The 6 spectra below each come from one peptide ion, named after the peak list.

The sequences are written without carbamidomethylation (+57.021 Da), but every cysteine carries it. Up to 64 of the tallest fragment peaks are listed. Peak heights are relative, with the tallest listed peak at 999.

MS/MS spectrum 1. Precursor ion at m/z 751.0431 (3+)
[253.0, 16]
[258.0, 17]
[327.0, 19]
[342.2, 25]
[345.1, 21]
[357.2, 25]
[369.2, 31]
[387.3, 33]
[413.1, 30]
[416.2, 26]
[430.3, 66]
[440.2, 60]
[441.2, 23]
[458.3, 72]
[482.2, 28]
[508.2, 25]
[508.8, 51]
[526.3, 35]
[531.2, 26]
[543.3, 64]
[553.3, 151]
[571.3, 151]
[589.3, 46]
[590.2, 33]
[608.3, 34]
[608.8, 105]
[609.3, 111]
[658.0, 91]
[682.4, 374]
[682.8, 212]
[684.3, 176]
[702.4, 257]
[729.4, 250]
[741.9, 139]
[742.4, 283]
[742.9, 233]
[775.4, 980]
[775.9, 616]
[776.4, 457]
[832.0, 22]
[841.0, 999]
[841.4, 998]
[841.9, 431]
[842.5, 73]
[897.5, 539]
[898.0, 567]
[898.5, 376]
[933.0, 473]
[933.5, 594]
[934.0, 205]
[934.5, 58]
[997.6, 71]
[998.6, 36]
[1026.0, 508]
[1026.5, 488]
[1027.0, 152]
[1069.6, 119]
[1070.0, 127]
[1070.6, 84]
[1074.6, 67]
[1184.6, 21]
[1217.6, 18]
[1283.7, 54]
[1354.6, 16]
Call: LSGEALMGEGQYGVDRSVVQR, high
Precursor error: +0.5 ppm; Intensity explained: 41%
What each peak is:
[253.0, 16] ?
[258.0, 17] b3
[327.0, 19] ?
[342.2, 25] ?
[345.1, 21] ?
[357.2, 25] ?
[369.2, 31] b4-18
[387.3, 33] b4
[413.1, 30] ?
[416.2, 26] ?
[430.3, 66] ?
[440.2, 60] b5-18
[441.2, 23] b5-18 M+1
[458.3, 72] b5
[482.2, 28] ?
[508.2, 25] y9^2
[508.8, 51] ?
[526.3, 35] ?
[531.2, 26] ?
[543.3, 64] a6
[553.3, 151] b6-18
[571.3, 151] b6
[589.3, 46] ?
[590.2, 33] ?
[608.3, 34] ?
[608.8, 105] ?
[609.3, 111] ?
[658.0, 91] ?
[682.4, 374] y12^2
[682.8, 212] ?
[684.3, 176] b7-18 or y19^3
[702.4, 257] b7
[729.4, 250] ?
[741.9, 139] ?
[742.4, 283] ?
[742.9, 233] ?
[775.4, 980] y14^2
[775.9, 616] ?
[776.4, 457] ?
[832.0, 22] y15-18^2
[841.0, 999] y15^2
[841.4, 998] ?
[841.9, 431] ?
[842.5, 73] ?
[897.5, 539] y16^2
[898.0, 567] ?
[898.5, 376] ?
[933.0, 473] y17^2
[933.5, 594] ?
[934.0, 205] ?
[934.5, 58] ?
[997.6, 71] ?
[998.6, 36] ?
[1026.0, 508] y19^2
[1026.5, 488] ?
[1027.0, 152] ?
[1069.6, 119] y20^2
[1070.0, 127] ?
[1070.6, 84] ?
[1074.6, 67] ?
[1184.6, 21] ?
[1217.6, 18] ?
[1283.7, 54] ?
[1354.6, 16] ?

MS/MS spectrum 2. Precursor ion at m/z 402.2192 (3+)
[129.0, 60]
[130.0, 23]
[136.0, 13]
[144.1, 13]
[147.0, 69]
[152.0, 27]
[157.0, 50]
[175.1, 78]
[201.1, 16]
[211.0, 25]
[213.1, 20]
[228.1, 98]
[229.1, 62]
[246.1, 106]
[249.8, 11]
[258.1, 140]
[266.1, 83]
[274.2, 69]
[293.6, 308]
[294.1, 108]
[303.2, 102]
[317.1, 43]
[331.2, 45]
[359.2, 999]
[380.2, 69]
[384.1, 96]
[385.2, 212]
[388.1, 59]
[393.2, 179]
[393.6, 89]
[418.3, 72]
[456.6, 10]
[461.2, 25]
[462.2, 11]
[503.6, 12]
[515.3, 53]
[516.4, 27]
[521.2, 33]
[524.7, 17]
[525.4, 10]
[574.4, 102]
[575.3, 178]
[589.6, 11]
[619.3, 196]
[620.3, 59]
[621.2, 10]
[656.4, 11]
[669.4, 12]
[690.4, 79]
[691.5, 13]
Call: YLRGEAPDKR, high
Precursor error: -0.2 ppm; Intensity explained: 34%
What each peak is:
[129.0, 60] ?
[130.0, 23] ?
[136.0, 13] ?
[144.1, 13] ?
[147.0, 69] ?
[152.0, 27] ?
[157.0, 50] ?
[175.1, 78] y1
[201.1, 16] ?
[211.0, 25] ?
[213.1, 20] ?
[228.1, 98] ?
[229.1, 62] ?
[246.1, 106] b4^2
[249.8, 11] ?
[258.1, 140] y4^2 or y7^3
[266.1, 83] ?
[274.2, 69] ?
[293.6, 308] y5^2
[294.1, 108] ?
[303.2, 102] y2
[317.1, 43] ?
[331.2, 45] ?
[359.2, 999] ?
[380.2, 69] ?
[384.1, 96] ?
[385.2, 212] b7-18^2
[388.1, 59] ?
[393.2, 179] ?
[393.6, 89] ?
[418.3, 72] y3
[456.6, 10] ?
[461.2, 25] ?
[462.2, 11] ?
[503.6, 12] ?
[515.3, 53] y4
[516.4, 27] ?
[521.2, 33] y9^2
[524.7, 17] ?
[525.4, 10] ?
[574.4, 102] ?
[575.3, 178] ?
[589.6, 11] ?
[619.3, 196] b5
[620.3, 59] b5 M+1
[621.2, 10] ?
[656.4, 11] ?
[669.4, 12] ?
[690.4, 79] b6
[691.5, 13] b6 M+1

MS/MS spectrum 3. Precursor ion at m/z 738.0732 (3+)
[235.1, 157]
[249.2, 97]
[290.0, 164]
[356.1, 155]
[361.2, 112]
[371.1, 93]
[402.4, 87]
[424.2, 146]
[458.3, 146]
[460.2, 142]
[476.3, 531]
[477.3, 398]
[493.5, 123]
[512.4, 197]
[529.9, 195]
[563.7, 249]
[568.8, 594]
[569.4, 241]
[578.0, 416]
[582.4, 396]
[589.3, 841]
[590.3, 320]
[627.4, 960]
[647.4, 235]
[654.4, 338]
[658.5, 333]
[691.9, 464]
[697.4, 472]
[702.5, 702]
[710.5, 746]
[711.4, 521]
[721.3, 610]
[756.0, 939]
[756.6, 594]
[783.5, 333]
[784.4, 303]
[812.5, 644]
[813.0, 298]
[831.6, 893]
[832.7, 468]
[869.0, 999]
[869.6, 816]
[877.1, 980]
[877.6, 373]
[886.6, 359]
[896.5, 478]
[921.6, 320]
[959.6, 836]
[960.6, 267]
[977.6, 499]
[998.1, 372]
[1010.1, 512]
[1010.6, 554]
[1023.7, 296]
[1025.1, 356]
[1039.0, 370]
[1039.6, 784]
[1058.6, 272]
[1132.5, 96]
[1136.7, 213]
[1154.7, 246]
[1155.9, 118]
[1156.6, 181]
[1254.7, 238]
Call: IGISAGASAPESLVQEIIDTLK, fairly high
Precursor error: -0.9 ppm; Intensity explained: 41%
What each peak is:
[235.1, 157] ?
[249.2, 97] ?
[290.0, 164] ?
[356.1, 155] ?
[361.2, 112] y3
[371.1, 93] ?
[402.4, 87] ?
[424.2, 146] b5-18
[458.3, 146] y4-18
[460.2, 142] ?
[476.3, 531] y4
[477.3, 398] ?
[493.5, 123] ?
[512.4, 197] b12-18^2
[529.9, 195] y9^2
[563.7, 249] ?
[568.8, 594] ?
[569.4, 241] ?
[578.0, 416] b13^2
[582.4, 396] ?
[589.3, 841] y5
[590.3, 320] y5 M+1
[627.4, 960] b14^2
[647.4, 235] ?
[654.4, 338] ?
[658.5, 333] ?
[691.9, 464] ?
[697.4, 472] ?
[702.5, 702] y6
[710.5, 746] ?
[711.4, 521] ?
[721.3, 610] ?
[756.0, 939] b16^2
[756.6, 594] ?
[783.5, 333] ?
[784.4, 303] ?
[812.5, 644] b17^2
[813.0, 298] ?
[831.6, 893] y7
[832.7, 468] y7 M+1
[869.0, 999] b18^2
[869.6, 816] ?
[877.1, 980] ?
[877.6, 373] ?
[886.6, 359] ?
[896.5, 478] ?
[921.6, 320] y18^2
[959.6, 836] y8
[960.6, 267] y8 M+1
[977.6, 499] ?
[998.1, 372] ?
[1010.1, 512] ?
[1010.6, 554] ?
[1023.7, 296] ?
[1025.1, 356] ?
[1039.0, 370] ?
[1039.6, 784] ?
[1058.6, 272] y9
[1132.5, 96] ?
[1136.7, 213] b13-18
[1154.7, 246] b13 or y10-17
[1155.9, 118] ?
[1156.6, 181] ?
[1254.7, 238] ?

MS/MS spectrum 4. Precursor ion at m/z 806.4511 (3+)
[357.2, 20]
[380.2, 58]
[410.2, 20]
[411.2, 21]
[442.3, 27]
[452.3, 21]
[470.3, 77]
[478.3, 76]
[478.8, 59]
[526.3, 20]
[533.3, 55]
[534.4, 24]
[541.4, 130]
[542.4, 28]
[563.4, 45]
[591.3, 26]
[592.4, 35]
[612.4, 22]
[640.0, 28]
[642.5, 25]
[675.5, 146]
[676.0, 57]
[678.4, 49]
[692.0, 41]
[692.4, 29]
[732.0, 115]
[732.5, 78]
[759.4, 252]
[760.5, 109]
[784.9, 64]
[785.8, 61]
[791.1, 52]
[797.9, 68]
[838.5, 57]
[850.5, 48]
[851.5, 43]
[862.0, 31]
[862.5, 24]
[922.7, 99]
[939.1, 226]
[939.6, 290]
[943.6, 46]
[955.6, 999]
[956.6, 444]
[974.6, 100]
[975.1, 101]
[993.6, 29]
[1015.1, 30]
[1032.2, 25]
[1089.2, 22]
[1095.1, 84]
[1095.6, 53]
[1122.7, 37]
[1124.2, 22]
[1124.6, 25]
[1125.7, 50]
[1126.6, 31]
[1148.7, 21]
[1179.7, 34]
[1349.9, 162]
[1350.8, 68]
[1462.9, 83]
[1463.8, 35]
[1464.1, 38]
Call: GLADLAPTVLDLLGLPVPEPMTGK, high
Precursor error: +1.1 ppm; Intensity explained: 64%
What each peak is:
[357.2, 20] b4
[380.2, 58] ?
[410.2, 20] ?
[411.2, 21] ?
[442.3, 27] ?
[452.3, 21] b5-18
[470.3, 77] b5
[478.3, 76] y9^2
[478.8, 59] ?
[526.3, 20] ?
[533.3, 55] y5
[534.4, 24] y5 M+1
[541.4, 130] b6
[542.4, 28] b6 M+1
[563.4, 45] y11^2
[591.3, 26] ?
[592.4, 35] ?
[612.4, 22] ?
[640.0, 28] ?
[642.5, 25] ?
[675.5, 146] b14^2
[676.0, 57] ?
[678.4, 49] ?
[692.0, 41] ?
[692.4, 29] ?
[732.0, 115] b15^2
[732.5, 78] ?
[759.4, 252] y7
[760.5, 109] y7 M+1
[784.9, 64] ?
[785.8, 61] ?
[791.1, 52] ?
[797.9, 68] ?
[838.5, 57] b9
[850.5, 48] ?
[851.5, 43] ?
[862.0, 31] ?
[862.5, 24] ?
[922.7, 99] ?
[939.1, 226] y18^2
[939.6, 290] ?
[943.6, 46] ?
[955.6, 999] y9
[956.6, 444] y9 M+1
[974.6, 100] y19^2
[975.1, 101] ?
[993.6, 29] ?
[1015.1, 30] ?
[1032.2, 25] ?
[1089.2, 22] ?
[1095.1, 84] ?
[1095.6, 53] ?
[1122.7, 37] ?
[1124.2, 22] y22^2
[1124.6, 25] ?
[1125.7, 50] y11
[1126.6, 31] y11 M+1
[1148.7, 21] ?
[1179.7, 34] b12
[1349.9, 162] b14
[1350.8, 68] b14 M+1
[1462.9, 83] b15
[1463.8, 35] b15 M+1
[1464.1, 38] ?

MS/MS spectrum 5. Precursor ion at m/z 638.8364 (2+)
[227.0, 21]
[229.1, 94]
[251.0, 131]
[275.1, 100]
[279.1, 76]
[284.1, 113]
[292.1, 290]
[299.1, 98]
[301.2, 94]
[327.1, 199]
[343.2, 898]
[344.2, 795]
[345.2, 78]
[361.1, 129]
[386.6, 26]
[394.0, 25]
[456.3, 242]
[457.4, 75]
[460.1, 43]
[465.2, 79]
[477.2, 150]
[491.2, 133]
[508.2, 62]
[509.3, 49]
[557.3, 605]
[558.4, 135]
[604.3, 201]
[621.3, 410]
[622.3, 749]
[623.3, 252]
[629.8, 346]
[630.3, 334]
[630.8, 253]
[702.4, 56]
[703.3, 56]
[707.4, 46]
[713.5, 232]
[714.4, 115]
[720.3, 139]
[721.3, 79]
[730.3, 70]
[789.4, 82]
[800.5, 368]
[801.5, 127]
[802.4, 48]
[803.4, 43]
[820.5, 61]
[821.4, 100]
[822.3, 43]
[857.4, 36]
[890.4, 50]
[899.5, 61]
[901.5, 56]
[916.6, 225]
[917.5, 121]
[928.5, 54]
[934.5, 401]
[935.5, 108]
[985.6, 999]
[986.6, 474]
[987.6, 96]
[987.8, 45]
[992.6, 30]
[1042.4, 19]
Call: YQGQSGVTLPRA, high
Precursor error: +0.9 ppm; Intensity explained: 61%
What each peak is:
[227.0, 21] ?
[229.1, 94] y2-17
[251.0, 131] ?
[275.1, 100] b2-17
[279.1, 76] ?
[284.1, 113] ?
[292.1, 290] b2
[299.1, 98] ?
[301.2, 94] ?
[327.1, 199] ?
[343.2, 898] y3
[344.2, 795] ?
[345.2, 78] ?
[361.1, 129] ?
[386.6, 26] ?
[394.0, 25] ?
[456.3, 242] y4
[457.4, 75] y4 M+1
[460.1, 43] b4-17
[465.2, 79] ?
[477.2, 150] b4
[491.2, 133] ?
[508.2, 62] ?
[509.3, 49] ?
[557.3, 605] y5
[558.4, 135] y5 M+1
[604.3, 201] b6-17
[621.3, 410] b6
[622.3, 749] ?
[623.3, 252] ?
[629.8, 346] precursor-18^2
[630.3, 334] ?
[630.8, 253] ?
[702.4, 56] b7-18
[703.3, 56] ?
[707.4, 46] ?
[713.5, 232] y7
[714.4, 115] y7 M+1
[720.3, 139] b7
[721.3, 79] b7 M+1
[730.3, 70] ?
[789.4, 82] ?
[800.5, 368] y8
[801.5, 127] y8 M+1
[802.4, 48] ?
[803.4, 43] ?
[820.5, 61] ?
[821.4, 100] b8
[822.3, 43] b8 M+1
[857.4, 36] ?
[890.4, 50] ?
[899.5, 61] ?
[901.5, 56] ?
[916.6, 225] b9-18
[917.5, 121] ?
[928.5, 54] y9
[934.5, 401] b9
[935.5, 108] b9 M+1
[985.6, 999] y10
[986.6, 474] y10 M+1
[987.6, 96] ?
[987.8, 45] ?
[992.6, 30] ?
[1042.4, 19] ?

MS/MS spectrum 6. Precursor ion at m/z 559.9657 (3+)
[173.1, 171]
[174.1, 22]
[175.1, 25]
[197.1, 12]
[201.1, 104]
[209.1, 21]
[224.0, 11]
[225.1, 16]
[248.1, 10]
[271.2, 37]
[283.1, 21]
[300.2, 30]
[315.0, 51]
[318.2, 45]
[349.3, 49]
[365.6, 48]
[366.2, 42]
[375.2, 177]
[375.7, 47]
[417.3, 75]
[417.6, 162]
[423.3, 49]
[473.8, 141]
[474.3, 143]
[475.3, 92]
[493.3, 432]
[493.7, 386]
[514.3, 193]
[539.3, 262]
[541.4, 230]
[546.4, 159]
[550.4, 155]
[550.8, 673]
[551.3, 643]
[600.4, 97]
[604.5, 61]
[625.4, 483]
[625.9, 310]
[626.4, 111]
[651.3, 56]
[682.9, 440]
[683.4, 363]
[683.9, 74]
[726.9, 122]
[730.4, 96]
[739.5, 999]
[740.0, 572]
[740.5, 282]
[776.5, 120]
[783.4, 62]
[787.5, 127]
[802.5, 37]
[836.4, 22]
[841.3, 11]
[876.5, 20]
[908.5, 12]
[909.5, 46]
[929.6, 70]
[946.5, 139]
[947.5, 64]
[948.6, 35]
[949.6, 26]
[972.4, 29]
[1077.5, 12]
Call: SILDHYAEHAPLRR, high
Precursor error: +0.3 ppm; Intensity explained: 36%
What each peak is:
[173.1, 171] a2
[174.1, 22] ?
[175.1, 25] y1
[197.1, 12] ?
[201.1, 104] b2
[209.1, 21] ?
[224.0, 11] ?
[225.1, 16] ?
[248.1, 10] ?
[271.2, 37] y4^2
[283.1, 21] ?
[300.2, 30] ?
[315.0, 51] ?
[318.2, 45] ?
[349.3, 49] ?
[365.6, 48] ?
[366.2, 42] ?
[375.2, 177] y6^2
[375.7, 47] ?
[417.3, 75] ?
[417.6, 162] y10^3
[423.3, 49] ?
[473.8, 141] ?
[474.3, 143] ?
[475.3, 92] ?
[493.3, 432] y12^3
[493.7, 386] ?
[514.3, 193] ?
[539.3, 262] ?
[541.4, 230] y4
[546.4, 159] ?
[550.4, 155] ?
[550.8, 673] ?
[551.3, 643] ?
[600.4, 97] ?
[604.5, 61] ?
[625.4, 483] y10^2
[625.9, 310] ?
[626.4, 111] ?
[651.3, 56] ?
[682.9, 440] y11^2
[683.4, 363] ?
[683.9, 74] ?
[726.9, 122] ?
[730.4, 96] y12-18^2
[739.5, 999] y12^2
[740.0, 572] ?
[740.5, 282] ?
[776.5, 120] ?
[783.4, 62] ?
[787.5, 127] ?
[802.5, 37] ?
[836.4, 22] ?
[841.3, 11] ?
[876.5, 20] ?
[908.5, 12] ?
[909.5, 46] ?
[929.6, 70] b8
[946.5, 139] ?
[947.5, 64] ?
[948.6, 35] ?
[949.6, 26] ?
[972.4, 29] ?
[1077.5, 12] ?

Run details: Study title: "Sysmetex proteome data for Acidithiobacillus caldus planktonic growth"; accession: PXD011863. Source organism: Acidithiobacillus caldus. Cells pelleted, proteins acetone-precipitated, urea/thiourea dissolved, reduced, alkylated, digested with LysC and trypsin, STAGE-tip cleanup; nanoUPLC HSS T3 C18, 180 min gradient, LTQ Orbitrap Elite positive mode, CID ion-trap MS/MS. Protein cleavage by trypsin. Spectra were acquired on LTQ Orbitrap Elite. MS2 resolution: low (0.5 m/z tolerance).